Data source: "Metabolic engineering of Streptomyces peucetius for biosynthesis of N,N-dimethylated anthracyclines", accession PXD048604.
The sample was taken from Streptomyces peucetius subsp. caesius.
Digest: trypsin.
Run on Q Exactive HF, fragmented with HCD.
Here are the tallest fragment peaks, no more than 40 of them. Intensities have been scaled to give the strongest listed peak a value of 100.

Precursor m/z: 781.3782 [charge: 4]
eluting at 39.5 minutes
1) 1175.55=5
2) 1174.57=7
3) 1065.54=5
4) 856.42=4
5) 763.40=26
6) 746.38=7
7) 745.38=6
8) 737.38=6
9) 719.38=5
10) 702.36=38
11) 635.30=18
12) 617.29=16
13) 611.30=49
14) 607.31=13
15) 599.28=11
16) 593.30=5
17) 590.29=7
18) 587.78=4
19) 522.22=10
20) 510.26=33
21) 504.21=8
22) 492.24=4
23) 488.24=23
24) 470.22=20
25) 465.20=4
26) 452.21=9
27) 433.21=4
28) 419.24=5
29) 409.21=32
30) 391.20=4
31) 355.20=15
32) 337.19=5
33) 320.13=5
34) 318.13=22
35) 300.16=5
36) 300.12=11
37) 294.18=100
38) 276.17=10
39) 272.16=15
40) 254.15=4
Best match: KAVAQGGEDFGDAAEKTAAMGTDAKPGEFPR
Match confidence: 60%
Measured neutral mass: 3121.484 Da
Fragment annotation: y6 at 702.36 | y11 at 1174.57 | y3 at 419.24 | b12 at 1175.55 | b9 at 856.42